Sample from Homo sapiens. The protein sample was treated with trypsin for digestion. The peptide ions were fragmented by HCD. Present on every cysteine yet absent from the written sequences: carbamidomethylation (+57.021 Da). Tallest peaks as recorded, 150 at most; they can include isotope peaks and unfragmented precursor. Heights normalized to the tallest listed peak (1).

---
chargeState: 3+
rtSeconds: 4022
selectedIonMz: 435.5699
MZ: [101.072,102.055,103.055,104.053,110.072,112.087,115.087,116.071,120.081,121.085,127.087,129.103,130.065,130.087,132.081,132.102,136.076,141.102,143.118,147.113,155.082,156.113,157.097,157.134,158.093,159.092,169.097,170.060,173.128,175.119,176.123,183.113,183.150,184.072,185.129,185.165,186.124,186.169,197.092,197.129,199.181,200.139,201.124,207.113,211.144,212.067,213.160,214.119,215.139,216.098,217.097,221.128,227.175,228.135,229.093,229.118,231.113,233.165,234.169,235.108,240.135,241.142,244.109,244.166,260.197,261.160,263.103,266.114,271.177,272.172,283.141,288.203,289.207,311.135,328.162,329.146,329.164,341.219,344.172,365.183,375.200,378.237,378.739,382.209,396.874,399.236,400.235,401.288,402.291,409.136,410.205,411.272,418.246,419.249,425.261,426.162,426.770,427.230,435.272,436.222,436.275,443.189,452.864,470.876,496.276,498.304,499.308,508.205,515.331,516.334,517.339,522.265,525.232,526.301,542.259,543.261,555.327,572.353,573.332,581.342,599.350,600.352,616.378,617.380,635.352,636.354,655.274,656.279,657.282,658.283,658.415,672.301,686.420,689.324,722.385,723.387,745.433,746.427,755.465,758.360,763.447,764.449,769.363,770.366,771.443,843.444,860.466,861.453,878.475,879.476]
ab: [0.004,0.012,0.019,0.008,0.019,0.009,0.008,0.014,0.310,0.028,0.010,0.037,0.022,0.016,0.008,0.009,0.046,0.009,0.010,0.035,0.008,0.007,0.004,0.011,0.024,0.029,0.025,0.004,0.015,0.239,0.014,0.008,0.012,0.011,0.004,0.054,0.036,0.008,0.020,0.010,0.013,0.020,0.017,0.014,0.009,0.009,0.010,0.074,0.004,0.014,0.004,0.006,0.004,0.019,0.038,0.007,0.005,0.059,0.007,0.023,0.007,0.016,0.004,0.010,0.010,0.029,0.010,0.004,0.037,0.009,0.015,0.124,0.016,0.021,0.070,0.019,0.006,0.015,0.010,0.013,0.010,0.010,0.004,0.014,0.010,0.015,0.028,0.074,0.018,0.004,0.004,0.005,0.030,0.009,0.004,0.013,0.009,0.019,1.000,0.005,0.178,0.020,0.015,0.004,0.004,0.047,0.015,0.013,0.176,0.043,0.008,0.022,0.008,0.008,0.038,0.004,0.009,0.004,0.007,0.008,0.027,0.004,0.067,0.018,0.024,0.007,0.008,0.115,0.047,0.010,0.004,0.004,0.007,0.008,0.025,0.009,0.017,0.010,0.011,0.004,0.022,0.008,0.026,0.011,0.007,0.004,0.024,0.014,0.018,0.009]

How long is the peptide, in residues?
11 residues.

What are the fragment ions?
175.119 (y1 +R), 288.203 (y2 +I), 401.288 (y3 +I), 515.331 (y4 +N), 616.378 (y5 +T), 763.447 (y6 +F), 878.475 (y7 +D), 214.119 (b2 +VN), 328.162 (b3 +N), 427.230 (b4 +V), 542.259 (b5 +D), 689.324 (b6 +F), 158.093 (y1-NH3), 271.177 (y2-NH3), 498.304 (y4-NH3), 599.350 (y5-NH3), 745.433 (y6-H2O), 746.427 (y6-NH3), 860.466 (y7-H2O), 861.453 (y7-NH3), 197.092 (b2-NH3), 311.135 (b3-NH3), 410.205 (b4-NH3), 525.232 (b5-NH3), 672.301 (b6-NH3), 186.124 (a2), 399.236 (a4), 199.181 (int(II-CO)), 200.139 (int(NI-CO)), 216.098 (int(TN)), 227.175 (int(II)), 228.135 (int(NI)), 229.093 (int(NN)), 235.108 (int(DF-CO)), 263.103 (int(DF)), 329.146 (int(NVD)), 341.219 (int(NII)), 443.189 (int(NNVD)), 112.087 (imm(R-NH3)), 120.081 (imm(F)), 121.085 (imm(F) iso1), 176.123 (y1 iso1), 289.207 (y2 iso1), 329.164 (b3 iso1), 402.291 (y3 iso1), 499.308 (y4-NH3 iso1), 516.334 (y4 iso1), 517.339 (y4 iso2), 543.261 (b5 iso1), 600.352 (y5-NH3 iso1), 617.380 (y5 iso1), 764.449 (y6 iso1), 879.476 (y7 iso1)

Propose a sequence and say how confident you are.
VNNVDFTNIIR (0.99)

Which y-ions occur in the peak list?
y1, y2, y3, y4, y5, y6 and y7.

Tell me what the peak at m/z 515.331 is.
That's y4 at m/z 515.331, in other words the last 4 residues (NIIR), charge 1+.

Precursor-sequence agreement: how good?
The theoretical m/z is 435.5701, which gives an error of -0.4 ppm.

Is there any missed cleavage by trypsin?
There are none.